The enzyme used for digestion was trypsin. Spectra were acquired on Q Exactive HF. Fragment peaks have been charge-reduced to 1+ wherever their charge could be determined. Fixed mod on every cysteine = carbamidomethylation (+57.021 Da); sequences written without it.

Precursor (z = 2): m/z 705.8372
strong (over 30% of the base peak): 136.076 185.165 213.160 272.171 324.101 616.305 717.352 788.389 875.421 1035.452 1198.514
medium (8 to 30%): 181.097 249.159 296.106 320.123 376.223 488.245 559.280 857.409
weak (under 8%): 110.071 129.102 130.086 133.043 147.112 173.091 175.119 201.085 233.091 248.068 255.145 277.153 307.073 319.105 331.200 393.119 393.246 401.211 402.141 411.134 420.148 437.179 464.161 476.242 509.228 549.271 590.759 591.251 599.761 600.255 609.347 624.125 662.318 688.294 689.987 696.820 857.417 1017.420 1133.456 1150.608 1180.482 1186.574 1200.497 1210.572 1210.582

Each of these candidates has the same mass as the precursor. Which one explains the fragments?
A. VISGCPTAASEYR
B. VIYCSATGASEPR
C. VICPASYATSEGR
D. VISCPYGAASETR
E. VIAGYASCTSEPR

B, sequence VIYCSATGASEPR. The counts of b and y ions that match are 5 for A, 14 for B, 5 for C, 4 for D and 7 for E.

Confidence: high
Fragment matches:
  133.043 immonium C(cam)
  136.076 immonium Y
  173.091 AT internal
  175.119 y1
  185.165 a2
  213.160 b2
  248.068 CS internal
  249.159 IY-CO internal
  255.145 y2-NH3
  272.171 y2
  277.153 IY internal
  296.106 YC-CO internal
  319.105 CSA internal
  324.101 YC internal
  376.223 b3
  401.211 y3
  411.134 YCS internal
  488.245 y4
  509.228 y10-H2O(2+)
  559.280 y5
  590.759 y11-H2O(2+)
  591.251 y11-NH3(2+)
  599.761 y11(2+)
  616.305 y6
  717.352 y7
  788.389 y8
  857.409 y9-H2O
  875.421 y9
  1035.452 y10
  1198.514 y11